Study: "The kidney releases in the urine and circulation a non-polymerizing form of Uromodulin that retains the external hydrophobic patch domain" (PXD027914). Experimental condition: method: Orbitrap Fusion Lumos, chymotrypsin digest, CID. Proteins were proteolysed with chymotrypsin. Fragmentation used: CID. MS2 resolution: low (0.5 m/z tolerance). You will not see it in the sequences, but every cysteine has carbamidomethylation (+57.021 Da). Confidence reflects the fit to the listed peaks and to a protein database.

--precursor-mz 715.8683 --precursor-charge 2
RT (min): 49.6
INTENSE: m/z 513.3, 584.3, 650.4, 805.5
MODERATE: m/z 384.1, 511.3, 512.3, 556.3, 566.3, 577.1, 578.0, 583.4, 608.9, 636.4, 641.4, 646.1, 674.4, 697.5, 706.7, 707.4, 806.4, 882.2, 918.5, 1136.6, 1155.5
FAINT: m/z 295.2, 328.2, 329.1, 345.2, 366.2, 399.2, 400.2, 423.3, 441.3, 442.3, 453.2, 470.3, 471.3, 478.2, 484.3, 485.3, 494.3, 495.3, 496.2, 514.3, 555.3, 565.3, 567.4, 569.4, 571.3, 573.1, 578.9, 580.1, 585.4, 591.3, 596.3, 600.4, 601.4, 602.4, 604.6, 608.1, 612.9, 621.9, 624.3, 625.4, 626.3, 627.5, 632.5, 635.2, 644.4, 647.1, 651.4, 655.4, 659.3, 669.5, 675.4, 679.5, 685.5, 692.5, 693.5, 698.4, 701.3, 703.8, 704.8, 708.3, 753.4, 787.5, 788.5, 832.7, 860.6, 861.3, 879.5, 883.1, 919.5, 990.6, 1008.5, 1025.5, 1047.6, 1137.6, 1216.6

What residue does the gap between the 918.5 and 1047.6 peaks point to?
Observed 129.1, residue mass 129.0, matched to glutamate (E).

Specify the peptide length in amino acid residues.
Residue count: 12.

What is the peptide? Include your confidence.
[Gln->pyro-Glu]-QGSQELPREKYL
Confidence in the match: 0.99
Alternatives: n/a

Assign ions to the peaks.
295.2 = y2, 366.2 = b4-H2O, 384.1 = b4, 423.3 = y3, 495.3 = b5-H2O, 513.3 = b5, 514.3 = b5 isotope, 626.3 = b6, 627.5 = b6 isotope, 650.4 = b11++, 706.7 = parent-H2O++, 787.5 = y6-H2O, 805.5 = y6, 806.4 = y6 isotope, 879.5 = b8, 918.5 = y7, 919.5 = y7 isotope, 1008.5 = b9, 1047.6 = y8, 1136.6 = b10, 1137.6 = b10 isotope

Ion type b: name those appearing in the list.
b4, b5, b6, b8, b9, b10 and b11.

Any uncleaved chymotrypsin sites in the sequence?
Cleavage did not occur after Y11; the total is 1.

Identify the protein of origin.
Immunoglobulin alpha-2 heavy chain (P0DOX2), residues 368 to 379; it is shared, with other genes numbering 2.

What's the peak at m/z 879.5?
Peak at m/z 879.5, assigned b8: the first 8 residues (QGSQELPR), charge 1+.